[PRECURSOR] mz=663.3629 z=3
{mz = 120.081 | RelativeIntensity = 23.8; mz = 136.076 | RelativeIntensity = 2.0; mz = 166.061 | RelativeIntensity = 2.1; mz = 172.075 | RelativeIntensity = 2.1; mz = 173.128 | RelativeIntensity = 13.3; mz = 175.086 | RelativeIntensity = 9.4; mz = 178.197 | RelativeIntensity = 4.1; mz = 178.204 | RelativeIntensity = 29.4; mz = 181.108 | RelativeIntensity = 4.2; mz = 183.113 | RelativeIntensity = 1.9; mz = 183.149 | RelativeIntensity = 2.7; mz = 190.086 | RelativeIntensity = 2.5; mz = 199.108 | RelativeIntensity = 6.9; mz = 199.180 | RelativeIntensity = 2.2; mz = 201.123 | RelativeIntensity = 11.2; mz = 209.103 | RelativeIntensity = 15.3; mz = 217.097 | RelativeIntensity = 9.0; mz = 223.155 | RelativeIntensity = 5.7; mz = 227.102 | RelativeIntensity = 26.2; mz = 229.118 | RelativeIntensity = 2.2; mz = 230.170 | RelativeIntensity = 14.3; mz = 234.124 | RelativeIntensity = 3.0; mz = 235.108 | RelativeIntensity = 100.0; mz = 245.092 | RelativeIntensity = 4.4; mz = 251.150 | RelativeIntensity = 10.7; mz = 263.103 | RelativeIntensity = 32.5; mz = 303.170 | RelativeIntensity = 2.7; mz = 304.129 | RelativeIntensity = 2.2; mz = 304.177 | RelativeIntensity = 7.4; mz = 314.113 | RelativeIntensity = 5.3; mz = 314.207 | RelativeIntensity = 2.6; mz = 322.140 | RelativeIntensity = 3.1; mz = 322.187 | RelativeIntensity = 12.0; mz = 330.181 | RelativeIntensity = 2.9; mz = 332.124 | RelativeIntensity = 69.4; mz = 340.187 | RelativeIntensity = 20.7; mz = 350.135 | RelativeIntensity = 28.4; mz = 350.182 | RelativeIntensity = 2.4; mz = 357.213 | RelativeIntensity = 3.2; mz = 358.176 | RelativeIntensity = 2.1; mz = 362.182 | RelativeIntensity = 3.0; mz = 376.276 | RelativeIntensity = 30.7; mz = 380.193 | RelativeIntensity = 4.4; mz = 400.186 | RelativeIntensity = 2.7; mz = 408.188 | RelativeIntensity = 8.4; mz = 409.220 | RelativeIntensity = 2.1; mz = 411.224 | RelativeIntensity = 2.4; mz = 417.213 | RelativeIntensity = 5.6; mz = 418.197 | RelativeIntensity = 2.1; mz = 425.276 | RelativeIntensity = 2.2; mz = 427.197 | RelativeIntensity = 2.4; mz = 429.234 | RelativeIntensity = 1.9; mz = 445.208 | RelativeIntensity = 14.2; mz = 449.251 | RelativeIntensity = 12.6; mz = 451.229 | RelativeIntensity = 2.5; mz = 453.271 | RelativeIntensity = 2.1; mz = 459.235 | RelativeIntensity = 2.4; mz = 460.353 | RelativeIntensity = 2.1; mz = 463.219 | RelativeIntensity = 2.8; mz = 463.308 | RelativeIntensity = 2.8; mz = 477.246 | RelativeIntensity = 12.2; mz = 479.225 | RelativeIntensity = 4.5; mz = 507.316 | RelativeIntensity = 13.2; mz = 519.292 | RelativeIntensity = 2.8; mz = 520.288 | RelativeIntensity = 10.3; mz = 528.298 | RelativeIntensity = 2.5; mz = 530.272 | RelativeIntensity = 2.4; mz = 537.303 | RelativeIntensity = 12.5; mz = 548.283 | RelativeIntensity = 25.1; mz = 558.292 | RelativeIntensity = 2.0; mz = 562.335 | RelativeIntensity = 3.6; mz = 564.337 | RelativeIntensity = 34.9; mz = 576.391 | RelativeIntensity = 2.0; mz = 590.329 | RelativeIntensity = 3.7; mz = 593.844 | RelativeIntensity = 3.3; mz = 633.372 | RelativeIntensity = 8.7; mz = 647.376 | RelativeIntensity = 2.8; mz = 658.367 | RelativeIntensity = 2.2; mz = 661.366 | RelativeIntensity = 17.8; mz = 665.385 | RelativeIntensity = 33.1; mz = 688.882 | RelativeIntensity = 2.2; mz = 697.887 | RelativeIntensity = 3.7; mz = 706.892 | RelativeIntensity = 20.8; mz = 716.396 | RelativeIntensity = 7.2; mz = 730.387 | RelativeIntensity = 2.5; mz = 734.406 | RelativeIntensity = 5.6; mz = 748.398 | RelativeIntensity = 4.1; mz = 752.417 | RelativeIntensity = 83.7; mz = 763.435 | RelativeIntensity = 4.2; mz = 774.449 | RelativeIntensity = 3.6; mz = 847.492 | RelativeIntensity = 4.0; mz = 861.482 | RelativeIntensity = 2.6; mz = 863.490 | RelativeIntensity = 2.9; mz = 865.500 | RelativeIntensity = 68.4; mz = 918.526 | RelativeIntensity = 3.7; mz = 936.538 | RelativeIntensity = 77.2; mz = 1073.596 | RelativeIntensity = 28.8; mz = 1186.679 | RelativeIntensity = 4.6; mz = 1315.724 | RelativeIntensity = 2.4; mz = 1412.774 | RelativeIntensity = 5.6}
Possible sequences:
1. DFSLLPELHALSTGMK(tmt) - confident
Precursor mass error: +0.9 ppm; Share of listed intensity explained: 82%; Bond coverage: 14 of 15; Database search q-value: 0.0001; Order taken from the database: D1-F2
Assigned peaks:
mz,ion
376.28,y1+
507.32,y2+
564.34,y3+
665.39,y4+
752.42,y5+
865.50,y6+
936.54,y7+
1073.60,y8+
537.30,y8++
1186.68,y9+
593.84,y9++
1315.72,y10+
658.37,y10++
1412.77,y11+
706.89,y11++
763.44,y12++
863.49,y14++
263.10,b2+
350.14,b3+
463.22,b4+
647.38,y4-H2O+
734.41,y5-H2O+
847.49,y6-H2O+
918.53,y7-H2O+
528.30,y8-H2O++
697.89,y11-H2O++
245.09,b2-H2O+
332.12,b3-H2O+
445.21,b4-H2O+
558.29,b5-H2O+
235.11,a2+
322.14,a3+
173.13,internal SL-CO
181.11,internal HA-CO
183.11,internal SL-H2O
199.11,internal PE-CO
201.12,internal SL
209.10,internal HA
223.16,internal LH-CO
227.10,internal PE
251.15,internal LH
314.21,internal SLL
322.19,internal LHA
340.19,internal LPE
362.18,internal ELH-H2O
380.19,internal ELH
409.22,internal HALS
451.23,internal ELHA
453.27,internal LLPE
477.25,internal PELH
548.28,internal PELHA
661.37,internal PELHAL
120.08,Imm-F
230.17,cleaved tag

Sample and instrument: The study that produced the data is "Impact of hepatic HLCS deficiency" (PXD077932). The sample analysed here came from Mus musculus. Recorded for this sample: run type: fraction series; material: liver; genotype: Hlcs floxed; time: 24 h fasted; tmt mix: eGFP-injected control and iCre-injected Hlcs liver knockout; fraction: 7. Protease: trypsin. Instrument and fragmentation method: Orbitrap Fusion Lumos, HCD.